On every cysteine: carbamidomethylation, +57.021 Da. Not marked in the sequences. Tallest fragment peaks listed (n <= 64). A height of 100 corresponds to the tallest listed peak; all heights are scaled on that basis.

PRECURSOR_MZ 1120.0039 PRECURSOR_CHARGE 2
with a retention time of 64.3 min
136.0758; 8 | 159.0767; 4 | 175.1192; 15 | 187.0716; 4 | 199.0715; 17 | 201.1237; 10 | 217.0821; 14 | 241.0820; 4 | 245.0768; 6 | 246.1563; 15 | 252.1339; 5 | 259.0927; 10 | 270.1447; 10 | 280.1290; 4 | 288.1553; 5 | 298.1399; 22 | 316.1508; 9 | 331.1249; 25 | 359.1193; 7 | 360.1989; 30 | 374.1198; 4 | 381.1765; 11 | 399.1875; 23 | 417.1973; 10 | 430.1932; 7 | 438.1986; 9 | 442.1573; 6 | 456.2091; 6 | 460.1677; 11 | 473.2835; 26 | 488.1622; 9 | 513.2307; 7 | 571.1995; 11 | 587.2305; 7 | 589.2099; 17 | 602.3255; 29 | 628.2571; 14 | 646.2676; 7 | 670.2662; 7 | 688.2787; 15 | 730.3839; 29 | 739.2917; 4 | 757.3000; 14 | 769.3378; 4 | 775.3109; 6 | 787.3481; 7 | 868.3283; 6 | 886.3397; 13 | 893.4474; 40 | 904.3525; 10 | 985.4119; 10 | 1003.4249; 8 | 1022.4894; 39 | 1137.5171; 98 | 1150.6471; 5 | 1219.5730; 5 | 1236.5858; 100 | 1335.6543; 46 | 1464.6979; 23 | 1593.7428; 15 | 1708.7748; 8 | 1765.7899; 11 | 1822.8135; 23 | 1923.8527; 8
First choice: Q[Deamidated]SVTGGDEEVVDEYQELNAR
Confidence: 0.99
Could also be: none
Modified residues: deamidation on Q1; Molecular formula: C92H143N25O40; Matched intensity: 83%; From protein: Exocyst complex component 1 (EXOC1, Q9NV70); Organism: Homo sapiens; Observed mass: 2237.993 Da; Order taken from the database: Q1-S2
Annotated peaks:
136.0758; 8 "imm Y" | 159.0767; 4 "int. TG" | 175.1192; 15 "y1" | 187.0716; 4 "?" | 199.0715; 17 "b2-H2O" | 201.1237; 10 "int. VT" | 217.0821; 14 "b2" | 241.0820; 4 "int. EE-H2O" | 245.0768; 6 "int. DE" | 246.1563; 15 "y2" | 252.1339; 5 "?" | 259.0927; 10 "int. EE" | 270.1447; 10 "?" | 280.1290; 4 "?" | 288.1553; 5 "a3" | 298.1399; 22 "b3-H2O" | 316.1508; 9 "b3" | 331.1249; 25 "int. TGGD" | 359.1193; 7 "int. GGDE" | 360.1989; 30 "y3" | 374.1198; 4 "int. DEE" | 381.1765; 11 "?" | 399.1875; 23 "b4-H2O" | 417.1973; 10 "b4" | 430.1932; 7 "?" | 438.1986; 9 "?" | 442.1573; 6 "?" | 456.2091; 6 "b5-H2O" | 460.1677; 11 "?" | 473.2835; 26 "y4" | 488.1622; 9 "?" | 513.2307; 7 "b6-H2O" | 571.1995; 11 "?" | 587.2305; 7 "?" | 589.2099; 17 "?" | 602.3255; 29 "y5" | 628.2571; 14 "b7-H2O" | 646.2676; 7 "b7" | 670.2662; 7 "?" | 688.2787; 15 "?" | 730.3839; 29 "y6" | 739.2917; 4 "?" | 757.3000; 14 "b8-H2O" | 769.3378; 4 "?" | 775.3109; 6 "b8" | 787.3481; 7 "?" | 868.3283; 6 "?" | 886.3397; 13 "b9-H2O" | 893.4474; 40 "y7" | 904.3525; 10 "b9" | 985.4119; 10 "b10-H2O" | 1003.4249; 8 "b10" | 1022.4894; 39 "y8" | 1137.5171; 98 "y9" | 1150.6471; 5 "?" | 1219.5730; 5 "?" | 1236.5858; 100 "y10" | 1335.6543; 46 "y11" | 1464.6979; 23 "y12" | 1593.7428; 15 "y13" | 1708.7748; 8 "y14" | 1765.7899; 11 "y15" | 1822.8135; 23 "y16" | 1923.8527; 8 "y17"

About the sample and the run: The biological material was derived from Homo sapiens. Sample conditions: material: bladder tissue; method: LC-MS/MS, Q Exactive HF. The fragments were produced by HCD.